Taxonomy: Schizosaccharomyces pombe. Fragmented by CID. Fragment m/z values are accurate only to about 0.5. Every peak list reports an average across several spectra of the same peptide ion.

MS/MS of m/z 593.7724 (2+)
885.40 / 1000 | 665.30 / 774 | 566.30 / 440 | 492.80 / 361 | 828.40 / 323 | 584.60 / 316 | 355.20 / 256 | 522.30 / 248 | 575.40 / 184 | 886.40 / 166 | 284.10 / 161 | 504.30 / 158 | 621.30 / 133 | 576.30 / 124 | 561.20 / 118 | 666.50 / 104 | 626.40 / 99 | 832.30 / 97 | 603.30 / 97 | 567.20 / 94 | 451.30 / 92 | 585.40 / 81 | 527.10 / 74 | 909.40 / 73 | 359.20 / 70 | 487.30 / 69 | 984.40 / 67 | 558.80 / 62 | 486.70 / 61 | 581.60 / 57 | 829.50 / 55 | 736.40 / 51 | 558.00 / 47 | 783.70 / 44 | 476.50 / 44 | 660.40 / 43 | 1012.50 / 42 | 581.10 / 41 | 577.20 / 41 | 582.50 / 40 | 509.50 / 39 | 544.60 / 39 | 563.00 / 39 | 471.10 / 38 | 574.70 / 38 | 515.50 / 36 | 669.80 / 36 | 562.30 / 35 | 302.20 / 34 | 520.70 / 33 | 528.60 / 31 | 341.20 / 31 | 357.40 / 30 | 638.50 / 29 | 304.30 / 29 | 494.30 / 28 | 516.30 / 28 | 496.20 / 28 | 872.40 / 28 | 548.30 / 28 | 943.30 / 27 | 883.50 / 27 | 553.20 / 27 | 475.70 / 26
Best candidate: DSVGYVDFER, firm, 99%
Chemical formula: C52H75N13O19
Theoretical neutral mass: 1185.5302 Da
Explained intensity: 66%
Protein match: Vacuolar protein sorting/targeting protein 10 (vps10, O42930)
Residues: 1000-1009
Residues the ladder does not order: D1-S2
Peak assignments:
y2 304.30
y3 451.30
y4 566.30
y5 665.30
y6 828.40
y7 885.40
y8²⁺ 492.80
b3 302.20
b4 359.20
b5 522.30
b6 621.30
b7 736.40
b8 883.50
b9 1012.50
y4-H2O 548.30
b3-H2O 284.10
b4-H2O 341.20
b5-H2O 504.30
b6-H2O 603.30
precursor-H2O²⁺ 584.60
y4 13C 567.20
y6 13C 829.50
y7 13C 886.40